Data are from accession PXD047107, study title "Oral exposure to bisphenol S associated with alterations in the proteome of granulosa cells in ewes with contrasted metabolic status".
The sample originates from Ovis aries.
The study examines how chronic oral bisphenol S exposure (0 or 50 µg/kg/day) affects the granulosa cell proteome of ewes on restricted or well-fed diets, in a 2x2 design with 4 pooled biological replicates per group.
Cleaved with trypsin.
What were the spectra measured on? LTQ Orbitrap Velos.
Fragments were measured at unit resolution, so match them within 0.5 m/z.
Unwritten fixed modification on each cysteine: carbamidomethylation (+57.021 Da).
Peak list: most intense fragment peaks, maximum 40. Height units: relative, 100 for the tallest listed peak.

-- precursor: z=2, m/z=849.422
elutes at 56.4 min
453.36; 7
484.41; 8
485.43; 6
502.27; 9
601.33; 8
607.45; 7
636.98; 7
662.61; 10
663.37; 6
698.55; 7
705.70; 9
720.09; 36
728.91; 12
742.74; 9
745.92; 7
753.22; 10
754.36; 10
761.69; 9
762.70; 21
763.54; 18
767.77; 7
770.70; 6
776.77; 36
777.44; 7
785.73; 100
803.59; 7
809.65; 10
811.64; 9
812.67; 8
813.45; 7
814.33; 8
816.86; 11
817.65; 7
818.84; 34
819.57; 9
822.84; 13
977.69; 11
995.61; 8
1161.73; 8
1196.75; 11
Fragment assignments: y(5) 601.33 | y(8) +E[+37.9469]NL 995.61 | y(13)^2+ 742.74 | y(4) or b(5) 502.27 | y(10) or b(11) 1196.75
Candidate: TIISSSNENLVQNLK with a calcium ion in place of two protons (+37.947 Da) (unlocalised)
Probability: 40%